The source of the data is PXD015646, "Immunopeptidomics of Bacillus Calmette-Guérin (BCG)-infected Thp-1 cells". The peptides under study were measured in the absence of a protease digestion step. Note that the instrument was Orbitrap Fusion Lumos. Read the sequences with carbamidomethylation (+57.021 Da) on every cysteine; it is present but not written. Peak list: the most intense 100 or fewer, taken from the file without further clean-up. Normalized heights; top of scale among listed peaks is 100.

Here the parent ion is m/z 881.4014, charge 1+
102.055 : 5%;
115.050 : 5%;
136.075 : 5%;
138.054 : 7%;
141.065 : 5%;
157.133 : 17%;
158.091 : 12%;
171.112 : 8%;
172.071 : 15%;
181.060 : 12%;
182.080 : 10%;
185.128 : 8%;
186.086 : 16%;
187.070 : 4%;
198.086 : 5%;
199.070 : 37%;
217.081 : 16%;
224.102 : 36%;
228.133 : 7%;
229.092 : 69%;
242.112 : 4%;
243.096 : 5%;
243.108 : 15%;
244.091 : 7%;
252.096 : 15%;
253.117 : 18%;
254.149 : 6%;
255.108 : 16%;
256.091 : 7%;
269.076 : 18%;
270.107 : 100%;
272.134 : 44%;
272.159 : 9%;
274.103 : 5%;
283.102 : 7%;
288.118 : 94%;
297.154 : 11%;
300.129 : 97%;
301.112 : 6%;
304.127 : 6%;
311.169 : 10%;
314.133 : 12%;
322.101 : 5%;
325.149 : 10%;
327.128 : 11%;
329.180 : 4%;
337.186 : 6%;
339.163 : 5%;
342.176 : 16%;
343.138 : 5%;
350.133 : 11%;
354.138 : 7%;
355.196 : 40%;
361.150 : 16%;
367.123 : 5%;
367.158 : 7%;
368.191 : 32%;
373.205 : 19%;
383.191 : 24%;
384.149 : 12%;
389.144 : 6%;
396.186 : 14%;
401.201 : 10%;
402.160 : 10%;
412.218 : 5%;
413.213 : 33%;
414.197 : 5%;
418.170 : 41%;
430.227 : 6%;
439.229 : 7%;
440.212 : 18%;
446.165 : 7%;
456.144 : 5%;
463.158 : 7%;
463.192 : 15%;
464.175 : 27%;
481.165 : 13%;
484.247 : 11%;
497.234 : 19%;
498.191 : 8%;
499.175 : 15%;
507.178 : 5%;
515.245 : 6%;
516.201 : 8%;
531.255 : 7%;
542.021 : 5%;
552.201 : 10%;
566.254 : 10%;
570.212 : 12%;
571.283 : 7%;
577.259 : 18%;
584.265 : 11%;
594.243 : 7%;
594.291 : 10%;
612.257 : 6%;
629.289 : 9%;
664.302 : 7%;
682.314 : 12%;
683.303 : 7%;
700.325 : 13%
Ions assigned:
* 182.080 = y1+ +Y
* 253.117 = y2+ +A
* 367.158 = y3+ +N
* 594.291 = y6+ +IGG
* 217.081 = b2+ +ES
* 288.118 = b3+ +A
* 401.201 = b4+ +I
* 515.245 = b6+ +GG
* 629.289 = b7+ +N
* 700.325 = b8+ +A
* 464.175 = y5-NH3+
* 577.259 = y6-NH3+
* 383.191 = b4-H2O+
* 440.212 = b5-H2O+
* 497.234 = b6-H2O+
* 612.257 = b7-NH3+
* 682.314 = b8-H2O+
* 683.303 = b8-NH3+
* 102.055 = a1+
* 373.205 = a4+
* 228.133 = internal IGG
* 229.092 = internal GGN
* 243.108 = internal GNA
* 254.149 = internal SAI-H2O
* 272.159 = internal SAI
* 300.129 = internal GGNA
* 329.180 = internal SAIG
* 342.176 = internal IGGN
* 136.075 = immonium Y
Shortlist:
1) ESAIGGNAY 99%
Mods: none
Theoretical neutral mass: 880.3927 Da
Mass error: +1.7 ppm
Explained intensity: 38%
Bond coverage: 6 of 8
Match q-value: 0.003
From protein: Dynein light chain Tctex-type 1 (DYNLT1, P63172)
Position in protein: 26-34
Neutral mass: 880.394 Da
Residues the ladder does not order: E1-S2